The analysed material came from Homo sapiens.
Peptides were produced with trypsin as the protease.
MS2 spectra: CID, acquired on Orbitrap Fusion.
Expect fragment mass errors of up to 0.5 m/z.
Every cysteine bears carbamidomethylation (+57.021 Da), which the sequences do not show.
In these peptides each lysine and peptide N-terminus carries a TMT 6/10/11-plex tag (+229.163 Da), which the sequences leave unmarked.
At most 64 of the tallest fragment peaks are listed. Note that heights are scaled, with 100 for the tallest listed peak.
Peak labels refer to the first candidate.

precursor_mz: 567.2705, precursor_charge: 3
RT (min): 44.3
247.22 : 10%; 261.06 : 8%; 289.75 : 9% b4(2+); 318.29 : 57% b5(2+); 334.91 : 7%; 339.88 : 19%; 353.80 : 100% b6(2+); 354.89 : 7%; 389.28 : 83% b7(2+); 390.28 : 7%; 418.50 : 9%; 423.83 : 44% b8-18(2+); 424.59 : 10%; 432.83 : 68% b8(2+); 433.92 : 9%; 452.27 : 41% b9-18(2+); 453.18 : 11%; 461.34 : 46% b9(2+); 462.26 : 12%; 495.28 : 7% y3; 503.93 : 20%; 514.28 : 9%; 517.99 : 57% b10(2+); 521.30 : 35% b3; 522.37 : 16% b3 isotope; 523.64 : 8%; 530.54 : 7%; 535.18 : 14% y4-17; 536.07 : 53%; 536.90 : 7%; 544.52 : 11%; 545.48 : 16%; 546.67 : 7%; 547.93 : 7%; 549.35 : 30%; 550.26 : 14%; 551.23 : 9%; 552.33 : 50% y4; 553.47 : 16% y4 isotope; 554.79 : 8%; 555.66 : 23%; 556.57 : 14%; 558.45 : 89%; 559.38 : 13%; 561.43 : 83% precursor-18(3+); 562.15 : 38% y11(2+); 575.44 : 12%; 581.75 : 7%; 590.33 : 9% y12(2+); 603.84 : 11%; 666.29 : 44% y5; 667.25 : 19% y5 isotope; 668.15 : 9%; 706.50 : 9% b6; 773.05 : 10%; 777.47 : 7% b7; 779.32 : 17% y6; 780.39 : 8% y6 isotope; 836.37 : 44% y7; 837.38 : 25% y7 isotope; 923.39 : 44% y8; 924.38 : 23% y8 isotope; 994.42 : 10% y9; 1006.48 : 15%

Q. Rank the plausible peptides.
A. GPHGGAASGLNGCCR [99%]